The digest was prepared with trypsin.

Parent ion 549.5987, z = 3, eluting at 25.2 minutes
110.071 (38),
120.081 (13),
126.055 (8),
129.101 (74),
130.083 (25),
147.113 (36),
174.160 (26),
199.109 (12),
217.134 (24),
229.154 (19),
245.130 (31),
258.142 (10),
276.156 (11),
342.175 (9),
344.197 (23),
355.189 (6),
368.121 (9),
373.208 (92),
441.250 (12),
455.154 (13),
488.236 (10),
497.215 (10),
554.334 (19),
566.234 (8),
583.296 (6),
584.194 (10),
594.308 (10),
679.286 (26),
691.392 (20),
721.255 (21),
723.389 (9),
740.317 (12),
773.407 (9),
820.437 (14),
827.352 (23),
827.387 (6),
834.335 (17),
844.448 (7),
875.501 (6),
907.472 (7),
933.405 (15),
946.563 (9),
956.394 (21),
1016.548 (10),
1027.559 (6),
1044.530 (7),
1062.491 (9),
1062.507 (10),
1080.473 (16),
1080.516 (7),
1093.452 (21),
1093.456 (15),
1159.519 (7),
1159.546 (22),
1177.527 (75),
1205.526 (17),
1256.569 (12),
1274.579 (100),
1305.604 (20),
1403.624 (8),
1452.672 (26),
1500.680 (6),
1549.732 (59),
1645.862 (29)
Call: PPFVLHESHDDPEK (0.99)
Mods: none | Calculated mass: 1645.7736 Da | Intensity explained: 62% | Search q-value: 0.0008 | Measured neutral mass: 1645.774 Da
Interpreted peaks:
110.071 (38) = imm(H),
120.081 (13) = imm(F),
126.055 (8) = ?,
129.101 (74) = y1-H2O,
130.083 (25) = ?,
147.113 (36) = y1,
174.160 (26) = ?,
199.109 (12) = ?,
217.134 (24) = internal PF-CO,
229.154 (19) = ?,
245.130 (31) = internal PF,
258.142 (10) = y2-H2O,
276.156 (11) = y2,
342.175 (9) = ?,
344.197 (23) = internal PFV,
355.189 (6) = ?,
368.121 (9) = internal HDD,
373.208 (92) = y3,
441.250 (12) = b4,
455.154 (13) = internal SHDD,
488.236 (10) = y4,
497.215 (10) = ?,
554.334 (19) = b5,
566.234 (8) = ?,
583.296 (6) = ?,
584.194 (10) = ?,
594.308 (10) = ?,
679.286 (26) = ?,
691.392 (20) = b6,
721.255 (21) = ?,
723.389 (9) = ?,
740.317 (12) = y6,
773.407 (9) = ?,
820.437 (14) = b7,
827.352 (23) = y7,
827.387 (6) = ?,
834.335 (17) = ?,
844.448 (7) = ?,
875.501 (6) = ?,
907.472 (7) = b8,
933.405 (15) = ?,
946.563 (9) = ?,
956.394 (21) = y8,
1016.548 (10) = ?,
1027.559 (6) = ?,
1044.530 (7) = b9,
1062.491 (9) = ?,
1062.507 (10) = ?,
1080.473 (16) = ?,
1080.516 (7) = ?,
1093.452 (21) = ?,
1093.456 (15) = y9,
1159.519 (7) = ?,
1159.546 (22) = b10,
1177.527 (75) = ?,
1205.526 (17) = ?,
1256.569 (12) = b11-H2O,
1274.579 (100) = b11,
1305.604 (20) = y11,
1403.624 (8) = ?,
1452.672 (26) = y12,
1500.680 (6) = b13,
1549.732 (59) = y13,
1645.862 (29) = ?